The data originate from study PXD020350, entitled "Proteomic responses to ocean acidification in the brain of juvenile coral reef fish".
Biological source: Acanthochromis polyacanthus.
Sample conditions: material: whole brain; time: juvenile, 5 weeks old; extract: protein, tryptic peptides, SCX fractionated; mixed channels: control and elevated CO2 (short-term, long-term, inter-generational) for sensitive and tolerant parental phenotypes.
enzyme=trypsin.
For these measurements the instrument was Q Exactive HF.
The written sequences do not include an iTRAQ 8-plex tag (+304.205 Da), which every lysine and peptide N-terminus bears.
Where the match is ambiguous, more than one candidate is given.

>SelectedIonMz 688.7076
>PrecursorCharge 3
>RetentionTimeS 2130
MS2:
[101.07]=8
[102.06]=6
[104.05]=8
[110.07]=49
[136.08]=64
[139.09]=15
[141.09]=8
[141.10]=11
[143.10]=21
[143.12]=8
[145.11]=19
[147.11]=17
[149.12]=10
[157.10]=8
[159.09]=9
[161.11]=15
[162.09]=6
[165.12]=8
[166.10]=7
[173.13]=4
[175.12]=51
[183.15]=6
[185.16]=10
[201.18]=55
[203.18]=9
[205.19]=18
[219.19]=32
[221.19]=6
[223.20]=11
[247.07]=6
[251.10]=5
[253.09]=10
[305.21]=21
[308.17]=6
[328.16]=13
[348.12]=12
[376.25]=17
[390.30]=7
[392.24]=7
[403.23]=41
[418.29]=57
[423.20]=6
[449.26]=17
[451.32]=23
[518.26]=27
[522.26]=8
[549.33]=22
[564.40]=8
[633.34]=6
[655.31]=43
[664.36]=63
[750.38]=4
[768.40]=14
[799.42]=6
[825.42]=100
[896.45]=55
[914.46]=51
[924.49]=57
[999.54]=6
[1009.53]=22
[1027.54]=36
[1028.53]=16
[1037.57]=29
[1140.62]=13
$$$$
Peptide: LMDYSLLVGIHDVER (likely) / IMDYSLLVGIHDVER (long shot)
Precursor neutral mass: 2063.101 Da
Fragment assignments for the leading candidate: 175.12 is y1, 403.23 is y3, 518.26 is y4, 655.31 is y5, 328.16 is y5²⁺, 768.40 is y6, 825.42 is y7, 924.49 is y8, 1037.57 is y9, 418.29 is b1, 549.33 is b2, 664.36 is b3, 914.46 is b5, 1027.54 is b6, 1140.62 is b7, 896.45 is b5-H2O, 1009.53 is b6-H2O, 390.30 is a1, 999.54 is a6, 157.10 is int(VG), 247.07 is int(MD), 251.10 is int(YS), 253.09 is int(HD), 308.17 is int(GIH), 423.20 is int(GIHD), 102.06 is imm E, 104.05 is imm M, 110.07 is imm H, 136.08 is imm Y